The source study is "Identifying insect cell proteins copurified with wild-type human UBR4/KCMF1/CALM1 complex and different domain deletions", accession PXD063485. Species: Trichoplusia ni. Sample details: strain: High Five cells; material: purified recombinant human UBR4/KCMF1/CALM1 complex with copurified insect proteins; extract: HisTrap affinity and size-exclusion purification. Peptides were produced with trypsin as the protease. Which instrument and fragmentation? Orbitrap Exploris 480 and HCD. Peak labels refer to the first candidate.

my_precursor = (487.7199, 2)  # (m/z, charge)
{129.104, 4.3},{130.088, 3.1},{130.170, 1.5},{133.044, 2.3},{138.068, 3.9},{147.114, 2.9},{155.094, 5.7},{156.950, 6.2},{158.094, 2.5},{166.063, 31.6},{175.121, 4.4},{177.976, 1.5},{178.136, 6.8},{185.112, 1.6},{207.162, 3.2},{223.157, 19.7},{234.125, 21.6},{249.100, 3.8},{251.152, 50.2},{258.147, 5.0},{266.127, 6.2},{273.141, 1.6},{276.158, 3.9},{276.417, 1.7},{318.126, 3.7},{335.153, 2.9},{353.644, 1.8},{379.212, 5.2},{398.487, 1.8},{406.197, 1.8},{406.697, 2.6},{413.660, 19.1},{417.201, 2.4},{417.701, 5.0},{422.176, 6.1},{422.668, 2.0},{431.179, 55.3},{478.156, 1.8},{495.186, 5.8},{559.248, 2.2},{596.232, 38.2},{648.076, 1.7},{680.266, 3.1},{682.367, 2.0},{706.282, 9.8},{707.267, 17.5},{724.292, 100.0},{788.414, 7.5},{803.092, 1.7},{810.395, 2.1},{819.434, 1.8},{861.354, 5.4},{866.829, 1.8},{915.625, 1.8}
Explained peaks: 133.044 (C(cam) immonium), 158.094 (y1-NH3), 175.121 (y1), 223.157 (a2), 251.152 (b2), 266.127 (internal HQ), 318.126 (y2-NH3), 335.153 (y2), 353.644 (y5-H2O++), 379.212 (b3), 422.176 (y6-H2O++), 422.668 (y6-NH3++), 431.179 (y6++), 478.156 (y3-NH3), 495.186 (y3), 596.232 (y4), 706.282 (y5-H2O), 707.267 (y5-NH3), 724.292 (y5), 861.354 (y6)
Likeliest peptide: LHQTC(cam)C(cam)R, very strong, 99%
Formula: C37H63N15O12S2
Precursor mass error: +3.1 ppm
Cleavages seen: 6 of 6
Protein match: Unconventional myosin-Va isoform X1 (LOC113499869, A0A7E5W6V9)
Residues: 532-538
Precursor neutral mass: 973.425 Da